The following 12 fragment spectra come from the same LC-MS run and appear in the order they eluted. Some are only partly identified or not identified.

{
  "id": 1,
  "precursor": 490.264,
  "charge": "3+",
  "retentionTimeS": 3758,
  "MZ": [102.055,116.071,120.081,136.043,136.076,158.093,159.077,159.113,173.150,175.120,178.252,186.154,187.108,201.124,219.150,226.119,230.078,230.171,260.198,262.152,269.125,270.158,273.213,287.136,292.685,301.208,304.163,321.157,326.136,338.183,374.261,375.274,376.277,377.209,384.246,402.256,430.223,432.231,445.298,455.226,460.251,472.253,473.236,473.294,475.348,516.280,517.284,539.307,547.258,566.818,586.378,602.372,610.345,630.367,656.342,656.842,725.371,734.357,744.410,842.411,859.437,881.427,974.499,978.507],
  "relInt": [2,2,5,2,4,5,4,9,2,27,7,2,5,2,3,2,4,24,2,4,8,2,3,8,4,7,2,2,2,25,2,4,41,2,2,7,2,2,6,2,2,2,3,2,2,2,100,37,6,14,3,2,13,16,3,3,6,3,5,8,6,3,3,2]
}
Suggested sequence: (tmt)-ATDINDAM(diox)K(tmt)
Confidence: fairly confident, 90%
From protein: Malate dehydrogenase (Oxaloacetate-decarboxylating) (NADP(+)) (Dhaf_3085, B8G047)
Measured neutral mass: 1467.770 Da
Annotated peaks: y1 = 376.277 | y2 = 539.307 | y2++ = 270.158 | y3 = 610.345 | y4 = 725.371 | b1 = 301.208 | b2 = 402.256 | b3 = 517.284 | b4 = 630.367 | b5 = 744.410 | b6 = 859.437 | b2-H2O = 384.246 | b6-NH3 = 842.411 | a1 = 273.213 | a2 = 374.261 | a4 = 602.372 | internal ND = 230.078 | whole tag = 230.171

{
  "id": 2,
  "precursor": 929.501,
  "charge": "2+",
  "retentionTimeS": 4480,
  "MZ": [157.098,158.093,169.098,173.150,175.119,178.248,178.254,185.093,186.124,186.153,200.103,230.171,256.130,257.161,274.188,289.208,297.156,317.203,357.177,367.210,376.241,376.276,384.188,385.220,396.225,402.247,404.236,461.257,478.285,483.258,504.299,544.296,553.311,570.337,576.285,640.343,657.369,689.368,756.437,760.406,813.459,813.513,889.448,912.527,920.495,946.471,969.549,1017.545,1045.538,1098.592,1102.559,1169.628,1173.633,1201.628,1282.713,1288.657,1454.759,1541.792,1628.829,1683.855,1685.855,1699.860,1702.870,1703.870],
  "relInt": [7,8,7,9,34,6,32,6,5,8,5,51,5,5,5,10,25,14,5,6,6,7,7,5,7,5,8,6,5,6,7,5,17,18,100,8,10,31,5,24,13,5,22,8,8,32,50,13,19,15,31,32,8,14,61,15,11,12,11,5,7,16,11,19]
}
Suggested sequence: (tmt)-SSGDIAEGVGVSPAQVR
Confidence: confident, 99%
From protein: Redox-sensing transcriptional repressor Rex (rex, B8FVF9)
Measured neutral mass: 1856.987 Da
Annotated peaks: y1 = 175.119 | y2 = 274.188 | y3 = 402.247 | y5 = 570.337 | y6 = 657.369 | y7 = 756.437 | y8 = 813.459 | y9 = 912.527 | y10 = 969.549 | y11 = 1098.592 | y12 = 1169.628 | y13 = 1282.713 | y15 = 1454.759 | y16 = 1541.792 | b1 = 317.203 | b2 = 404.236 | b3 = 461.257 | b4 = 576.285 | b5 = 689.368 | b6 = 760.406 | b7 = 889.448 | b8 = 946.471 | b9 = 1045.538 | b10 = 1102.559 | b11 = 1201.628 | b12 = 1288.657 | y1-NH3 = 158.093 | y2-NH3 = 257.161 | y3-NH3 = 385.220 | y5-NH3 = 553.311 | y6-NH3 = 640.343 | a1 = 289.208 | a2 = 376.241 | a9 = 1017.545 | a11 = 1173.633 | p-H2O++ = 920.495 | internal GV = 157.098 | internal PA = 169.098 | internal SP = 185.093 | internal AQ = 200.103 | internal SPA = 256.130 | internal PAQ = 297.156 | internal GDIA = 357.177 | internal SPAQ = 384.188 | internal PAQV = 396.225 | whole tag = 230.171

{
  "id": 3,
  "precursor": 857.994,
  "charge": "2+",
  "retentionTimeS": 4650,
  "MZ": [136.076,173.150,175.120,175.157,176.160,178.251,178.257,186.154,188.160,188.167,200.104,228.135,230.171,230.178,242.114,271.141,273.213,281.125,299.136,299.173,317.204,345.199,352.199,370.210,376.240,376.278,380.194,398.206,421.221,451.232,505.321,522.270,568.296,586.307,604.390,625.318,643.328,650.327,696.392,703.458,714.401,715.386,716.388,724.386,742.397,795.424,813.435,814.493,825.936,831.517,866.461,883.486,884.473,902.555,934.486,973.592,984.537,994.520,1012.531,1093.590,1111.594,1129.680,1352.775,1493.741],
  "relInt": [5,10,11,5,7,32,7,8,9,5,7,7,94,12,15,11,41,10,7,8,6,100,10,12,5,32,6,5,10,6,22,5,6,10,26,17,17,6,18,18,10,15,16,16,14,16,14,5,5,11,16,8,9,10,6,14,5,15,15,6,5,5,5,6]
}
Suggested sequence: (tmt)-DP(ox)QGVAAQVVEK(tmt)
Confidence: leaning, 75%
Alternative assignments: another sequence or form, doubtful, 25%
Measured neutral mass: 1713.973 Da
Annotated peaks: y1 = 376.278 | y2 = 505.321 | y3 = 604.390 | y4 = 703.458 | y5 = 831.517 | y6 = 902.555 | y7 = 973.592 | y9 = 1129.680 | b1 = 345.199 | b3 = 586.307 | b4 = 643.328 | b5 = 742.397 | b6 = 813.435 | b7 = 884.473 | b8 = 1012.531 | b9 = 1111.594 | y5-NH3 = 814.493 | y11-H2O = 1352.775 | b3-H2O = 568.296 | b4-H2O = 625.318 | b5-H2O = 724.386 | b6-H2O = 795.424 | b7-H2O = 866.461 | b8-H2O = 994.520 | b9-H2O = 1093.590 | a1 = 317.204 | a5 = 714.401 | a8 = 984.537 | internal AQ = 200.104 | internal QV = 228.135 | internal P(ox)Q = 242.114 | internal AAQ = 271.141 | internal P(ox)QG = 299.136 | internal AQV = 299.173 | internal VAAQ = 370.210 | internal P(ox)QGV = 398.206 | whole tag = 230.171

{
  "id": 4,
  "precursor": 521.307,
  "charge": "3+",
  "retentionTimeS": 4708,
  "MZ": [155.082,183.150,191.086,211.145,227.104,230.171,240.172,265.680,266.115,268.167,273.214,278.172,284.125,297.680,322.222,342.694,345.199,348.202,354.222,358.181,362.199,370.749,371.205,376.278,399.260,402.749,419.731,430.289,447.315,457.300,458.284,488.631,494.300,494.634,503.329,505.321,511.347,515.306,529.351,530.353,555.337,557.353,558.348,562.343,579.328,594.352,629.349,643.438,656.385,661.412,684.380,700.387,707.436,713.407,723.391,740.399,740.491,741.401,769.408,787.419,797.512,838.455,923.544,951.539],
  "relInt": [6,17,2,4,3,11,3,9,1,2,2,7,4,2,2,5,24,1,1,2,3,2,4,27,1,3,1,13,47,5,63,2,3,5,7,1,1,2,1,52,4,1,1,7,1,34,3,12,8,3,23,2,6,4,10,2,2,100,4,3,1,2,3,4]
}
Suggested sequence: (tmt)-DLGNASIVGEK(tmt) at M+1
Confidence: confident, 99%
From protein: ATP-dependent helicase/nuclease subunit A (addA, B8FXD7)
Measured neutral mass: 1560.899 Da (M+1 peak)
Annotated peaks: y1 = 376.278 | y2 = 505.321 | y3 = 562.343 | y4 = 661.412 | b1 = 345.199 | b2 = 458.284 | b3 = 515.306 | b4 = 629.349 | b5 = 700.387 | b6 = 787.419 | b6-H2O = 769.408 | a2 = 430.289 | whole tag = 230.171

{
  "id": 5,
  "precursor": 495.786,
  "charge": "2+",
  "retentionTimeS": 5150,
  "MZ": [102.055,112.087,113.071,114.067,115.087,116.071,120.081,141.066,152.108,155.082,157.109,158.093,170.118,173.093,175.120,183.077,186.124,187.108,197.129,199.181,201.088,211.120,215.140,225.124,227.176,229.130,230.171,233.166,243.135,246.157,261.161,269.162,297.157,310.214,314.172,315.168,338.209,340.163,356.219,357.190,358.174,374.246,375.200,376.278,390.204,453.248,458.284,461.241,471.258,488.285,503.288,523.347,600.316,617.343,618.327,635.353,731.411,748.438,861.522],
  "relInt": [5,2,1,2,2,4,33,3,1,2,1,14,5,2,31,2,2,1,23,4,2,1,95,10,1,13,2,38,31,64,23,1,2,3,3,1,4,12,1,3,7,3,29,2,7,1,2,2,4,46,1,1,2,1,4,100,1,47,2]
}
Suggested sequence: ELIFIEAR
Confidence: confident, 99%
From protein: Beta-lactamase domain protein (Dhaf_1187, B8G130)
Measured neutral mass: 989.557 Da
Annotated peaks: y1 = 175.120 | y2 = 246.157 | y3 = 375.200 | y4 = 488.285 | y5 = 635.353 | y6 = 748.438 | y7 = 861.522 | b2 = 243.135 | b3 = 356.219 | b4 = 503.288 | y1-H2O = 157.109 | y1-NH3 = 158.093 | y2-NH3 = 229.130 | y3-H2O = 357.190 | y3-NH3 = 358.174 | y4-NH3 = 471.258 | y5-H2O = 617.343 | y5-NH3 = 618.327 | y6-NH3 = 731.411 | b2-H2O = 225.124 | b3-H2O = 338.209 | a1 = 102.055 | a2 = 215.140 | internal EA-CO = 173.093 | internal EA-H2O = 183.077 | internal LI-CO = 199.181 | internal EA = 201.088 | internal LI = 227.176 | internal IF-CO = 233.166 | internal IF = 261.161 | internal IEA = 314.172 | internal LIF = 374.246 | internal FIE = 390.204 | internal FIEA = 461.241 | imm R-NH3 = 112.087 | imm F = 120.081

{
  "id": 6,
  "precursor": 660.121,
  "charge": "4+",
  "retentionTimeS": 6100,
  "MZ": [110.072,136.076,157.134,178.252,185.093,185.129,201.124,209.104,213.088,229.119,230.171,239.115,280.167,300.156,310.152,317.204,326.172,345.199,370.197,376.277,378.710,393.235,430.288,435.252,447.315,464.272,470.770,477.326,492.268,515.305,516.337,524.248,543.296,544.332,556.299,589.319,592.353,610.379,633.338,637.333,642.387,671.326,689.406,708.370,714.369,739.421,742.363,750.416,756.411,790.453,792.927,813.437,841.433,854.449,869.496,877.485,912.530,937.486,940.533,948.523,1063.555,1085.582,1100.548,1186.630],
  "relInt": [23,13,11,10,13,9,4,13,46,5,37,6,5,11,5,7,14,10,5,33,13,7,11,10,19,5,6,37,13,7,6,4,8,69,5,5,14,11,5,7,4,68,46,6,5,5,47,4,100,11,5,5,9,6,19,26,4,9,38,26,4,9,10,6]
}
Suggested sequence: (tmt)-SLNPDLAIAIDVTHASTPDTK(tmt)
Confidence: confident, 99%
From protein: Peptidase M42 family protein (Dhaf_2768, B8FX73)
Measured neutral mass: 2636.455 Da
Annotated peaks: y1 = 376.277 | y2 = 477.326 | y3 = 592.353 | y4 = 689.406 | y5 = 790.453 | y6 = 877.485 | y7 = 948.523 | y8 = 1085.582 | y8++ = 543.296 | y9 = 1186.630 | y13++ = 792.927 | b1 = 317.204 | b2 = 430.288 | b3 = 544.332 | b5 = 756.411 | b6 = 869.496 | b7 = 940.533 | a3 = 516.337 | internal LA-CO = 157.134 | internal PD-CO = 185.093 | internal LA = 185.129 | internal VT = 201.124 | internal HA = 209.104 | internal PD = 213.088 | internal DL = 229.119 | internal TH = 239.115 | internal DLA = 300.156 | internal THA = 310.152 | internal PDL = 326.172 | imm H = 110.072 | whole tag = 230.171

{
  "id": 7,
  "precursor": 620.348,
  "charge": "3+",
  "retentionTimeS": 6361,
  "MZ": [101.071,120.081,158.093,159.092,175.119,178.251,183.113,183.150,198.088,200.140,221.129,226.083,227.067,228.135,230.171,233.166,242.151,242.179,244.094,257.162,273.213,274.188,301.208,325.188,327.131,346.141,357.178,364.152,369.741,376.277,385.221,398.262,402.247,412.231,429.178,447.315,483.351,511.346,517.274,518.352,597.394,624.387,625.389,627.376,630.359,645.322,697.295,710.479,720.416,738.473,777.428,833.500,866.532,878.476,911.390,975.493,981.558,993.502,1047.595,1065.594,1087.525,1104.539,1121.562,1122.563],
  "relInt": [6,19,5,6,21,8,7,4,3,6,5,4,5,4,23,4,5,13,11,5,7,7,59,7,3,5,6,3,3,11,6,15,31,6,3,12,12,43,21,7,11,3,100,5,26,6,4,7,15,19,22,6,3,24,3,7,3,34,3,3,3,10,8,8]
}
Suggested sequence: (tmt)-APINLQDTFLN(deam)QVR
Confidence: confident, 98%
From protein: RNA-binding protein Hfq (hfq, B8FWE3)
Measured neutral mass: 1858.022 Da
Annotated peaks: y1 = 175.119 | y2 = 274.188 | y3 = 402.247 | y4 = 517.274 | y5 = 630.359 | y6 = 777.428 | y7 = 878.476 | y8 = 993.502 | y9 = 1121.562 | b1 = 301.208 | b2 = 398.262 | b3 = 511.346 | b4 = 625.389 | b5 = 738.473 | b6 = 866.532 | b7 = 981.558 | y1-NH3 = 158.093 | y2-NH3 = 257.162 | y3-NH3 = 385.221 | y8-H2O = 975.493 | y9-NH3 = 1104.539 | a1 = 273.213 | a3 = 483.351 | a4 = 597.394 | a5 = 710.479 | internal IN-CO = 200.140 | internal IN = 228.135 | internal LQ = 242.151 | internal QD = 244.094 | internal PIN = 325.188 | internal DTF-H2O = 346.141 | internal LQD = 357.178 | internal DTF = 364.152 | imm Q = 101.071 | imm F = 120.081 | whole tag = 230.171 | y9 isotope = 1122.563

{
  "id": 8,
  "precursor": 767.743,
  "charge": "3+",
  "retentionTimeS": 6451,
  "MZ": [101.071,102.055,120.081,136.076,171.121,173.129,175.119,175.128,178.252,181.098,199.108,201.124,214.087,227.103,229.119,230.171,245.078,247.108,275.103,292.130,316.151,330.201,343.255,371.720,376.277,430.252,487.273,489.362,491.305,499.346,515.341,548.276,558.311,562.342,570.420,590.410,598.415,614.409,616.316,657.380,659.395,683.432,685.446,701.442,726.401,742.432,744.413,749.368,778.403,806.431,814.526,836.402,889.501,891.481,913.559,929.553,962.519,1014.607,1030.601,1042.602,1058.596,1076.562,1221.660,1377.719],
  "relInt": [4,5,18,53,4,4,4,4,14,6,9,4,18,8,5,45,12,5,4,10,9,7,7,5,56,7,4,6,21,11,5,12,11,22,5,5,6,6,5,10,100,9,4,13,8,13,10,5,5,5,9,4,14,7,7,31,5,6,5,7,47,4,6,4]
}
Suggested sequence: (tmt)-NFEESM(ox)LDGLSELTIK(tmt) at M+1
Confidence: tentative, 50%
Alternative assignments: another sequence or form, tentative, 50%
Measured neutral mass: 2300.207 Da (M+1 peak)
Annotated peaks: y1 = 376.277 | y2 = 489.362 | y3 = 590.410 | y10++ = 659.395 | b4 = 749.368 | b5 = 836.402 | y5-H2O = 814.526 | imm E = 102.055 | imm F = 120.081 | whole tag = 230.171

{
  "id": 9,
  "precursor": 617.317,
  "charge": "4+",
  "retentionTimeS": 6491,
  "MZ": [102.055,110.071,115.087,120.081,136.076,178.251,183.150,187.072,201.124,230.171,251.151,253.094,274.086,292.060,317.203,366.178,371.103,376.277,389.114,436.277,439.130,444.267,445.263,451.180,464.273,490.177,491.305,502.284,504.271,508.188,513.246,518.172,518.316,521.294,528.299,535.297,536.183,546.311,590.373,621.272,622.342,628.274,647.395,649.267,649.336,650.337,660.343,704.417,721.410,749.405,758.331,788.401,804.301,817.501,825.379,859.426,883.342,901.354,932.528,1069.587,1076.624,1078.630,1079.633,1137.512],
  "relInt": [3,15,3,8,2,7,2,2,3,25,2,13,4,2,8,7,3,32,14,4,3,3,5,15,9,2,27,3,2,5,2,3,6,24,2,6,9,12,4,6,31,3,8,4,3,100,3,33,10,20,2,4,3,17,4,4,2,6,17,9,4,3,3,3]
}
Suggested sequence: (tmt)-SFGEVP(ox)C(cam)DFLHDIGGVDK(tmt)
Confidence: leaning, 75%
Alternative assignments: another sequence or form, doubtful, 25%
Measured neutral mass: 2465.239 Da
Annotated peaks: y1 = 376.277 | y2 = 491.305 | y3 = 590.373 | y4 = 647.395 | y5 = 704.417 | y6 = 817.501 | y7 = 932.528 | y8 = 1069.587 | y8++ = 535.297 | y13++ = 859.426 | b1 = 317.203 | b2 = 464.273 | b3 = 521.294 | b4 = 650.337 | b5 = 749.405 | b8 = 1137.512 | b12++ = 825.379 | a2 = 436.277 | a4 = 622.342 | a5 = 721.410 | internal GE = 187.072 | internal LH = 251.151 | internal HD = 253.094 | internal P(ox)C(cam) = 274.086 | internal LHD = 366.178 | internal P(ox)C(cam)D = 389.114 | internal DFLH = 513.246 | internal P(ox)C(cam)DF = 536.183 | internal P(ox)C(cam)DFL = 649.267 | imm E = 102.055 | imm H = 110.071 | imm F = 120.081 | whole tag = 230.171

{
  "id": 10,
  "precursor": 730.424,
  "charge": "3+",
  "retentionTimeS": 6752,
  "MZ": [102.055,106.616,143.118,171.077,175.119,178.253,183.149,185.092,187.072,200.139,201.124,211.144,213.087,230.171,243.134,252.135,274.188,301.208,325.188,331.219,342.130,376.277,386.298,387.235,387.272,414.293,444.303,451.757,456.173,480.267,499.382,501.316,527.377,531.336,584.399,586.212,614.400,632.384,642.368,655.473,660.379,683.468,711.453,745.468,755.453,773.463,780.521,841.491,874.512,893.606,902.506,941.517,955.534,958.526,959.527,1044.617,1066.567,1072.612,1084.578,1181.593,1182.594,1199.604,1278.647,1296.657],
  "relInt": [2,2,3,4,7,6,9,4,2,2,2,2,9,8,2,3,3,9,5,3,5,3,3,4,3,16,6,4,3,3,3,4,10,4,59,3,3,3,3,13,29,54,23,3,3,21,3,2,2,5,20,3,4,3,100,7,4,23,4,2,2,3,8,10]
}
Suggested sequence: unidentified
Measured neutral mass: 2188.250 Da

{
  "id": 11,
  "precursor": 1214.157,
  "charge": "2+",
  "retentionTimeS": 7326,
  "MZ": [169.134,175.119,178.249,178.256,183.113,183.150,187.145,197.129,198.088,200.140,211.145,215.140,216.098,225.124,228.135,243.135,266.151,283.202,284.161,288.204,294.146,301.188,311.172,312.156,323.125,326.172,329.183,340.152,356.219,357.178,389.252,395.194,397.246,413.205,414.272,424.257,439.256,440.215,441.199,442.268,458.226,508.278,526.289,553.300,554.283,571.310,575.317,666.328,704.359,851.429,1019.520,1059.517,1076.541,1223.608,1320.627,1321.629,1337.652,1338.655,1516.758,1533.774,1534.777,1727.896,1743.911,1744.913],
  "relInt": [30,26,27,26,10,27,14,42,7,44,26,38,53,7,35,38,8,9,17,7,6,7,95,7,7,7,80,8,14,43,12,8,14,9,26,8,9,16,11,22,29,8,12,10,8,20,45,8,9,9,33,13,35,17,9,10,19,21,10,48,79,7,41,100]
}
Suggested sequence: LTNIEIPIPVNFGPAFEGETIR
Confidence: confident, 99%
From protein: CO-methylating acetyl-CoA synthase (Dhaf_2797, B8FXA2)
Measured neutral mass: 2426.299 Da
Annotated peaks: y1 = 175.119 | y2 = 288.204 | y3 = 389.252 | y5 = 575.317 | y6 = 704.359 | y7 = 851.429 | y9 = 1019.520 | y10 = 1076.541 | y11 = 1223.608 | y12 = 1337.652 | y14 = 1533.774 | y16 = 1743.911 | b2 = 215.140 | b3 = 329.183 | b4 = 442.268 | b5 = 571.310 | y10-NH3 = 1059.517 | y12-NH3 = 1320.627 | y14-NH3 = 1516.758 | b2-H2O = 197.129 | b3-H2O = 311.172 | b3-NH3 = 312.156 | b4-H2O = 424.257 | b5-H2O = 553.300 | b5-NH3 = 554.283 | a2 = 187.145 | a3 = 301.188 | a4 = 414.272 | internal IP-CO = 183.150 | internal TN-H2O = 198.088 | internal NI-CO = 200.140 | internal IP = 211.145 | internal TN = 216.098 | internal IE-H2O = 225.124 | internal NI = 228.135 | internal IE = 243.135 | internal IEI = 356.219 | internal NIE = 357.178 | internal TNIE = 458.226 | y12-NH3 isotope = 1321.629 | y12 isotope = 1338.655 | y14 isotope = 1534.777

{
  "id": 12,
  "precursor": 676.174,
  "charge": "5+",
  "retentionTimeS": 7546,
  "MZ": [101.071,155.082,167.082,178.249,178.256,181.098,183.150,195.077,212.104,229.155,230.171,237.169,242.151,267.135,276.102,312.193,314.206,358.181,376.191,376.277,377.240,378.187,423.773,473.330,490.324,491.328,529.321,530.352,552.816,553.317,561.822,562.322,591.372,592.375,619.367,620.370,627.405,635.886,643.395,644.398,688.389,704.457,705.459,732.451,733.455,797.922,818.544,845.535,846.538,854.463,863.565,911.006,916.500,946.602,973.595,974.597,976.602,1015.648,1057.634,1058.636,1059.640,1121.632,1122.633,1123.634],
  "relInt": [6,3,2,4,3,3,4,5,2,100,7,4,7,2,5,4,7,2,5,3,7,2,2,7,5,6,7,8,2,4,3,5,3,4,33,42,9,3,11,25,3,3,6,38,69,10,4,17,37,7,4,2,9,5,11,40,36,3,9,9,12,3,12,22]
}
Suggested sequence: (tmt)-PVFDLDPTHTLELIAQM(ox)NEGLGIPGPK(tmt)
Confidence: leaning, 80%
Alternative assignments: (tmt)-PVFDLDPTHTLELIAQMNEGLGIP(ox)GPK(tmt), doubtful, 10%
Too few site-determining ions to place the modification firmly.
From protein: Methylenetetrahydrofolate reductase (Dhaf_0077, B8FY41)
Measured neutral mass: 3375.834 Da
Annotated peaks, taking the likeliest candidate: y1 = 376.277 | y2 = 473.330 | y2++ = 237.169 | y3 = 530.352 | y4 = 627.405 | y4++ = 314.206 | b4 = 688.389 | b6 = 916.500 | b12++ = 797.922 | b13++ = 854.463 | b14++ = 911.006 | imm Q = 101.071 | whole tag = 230.171

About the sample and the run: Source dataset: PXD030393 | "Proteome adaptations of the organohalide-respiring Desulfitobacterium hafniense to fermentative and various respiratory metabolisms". In terms of species, the sample is from Desulfitobacterium hafniense DCB-2. Recorded for this sample: strain: DCB-2; material: cells; extract: OFF-Gel peptide fraction; fraction: 01. The proteins underwent trypsin digestion. Data were collected with HCD fragmentation on Orbitrap Fusion Lumos.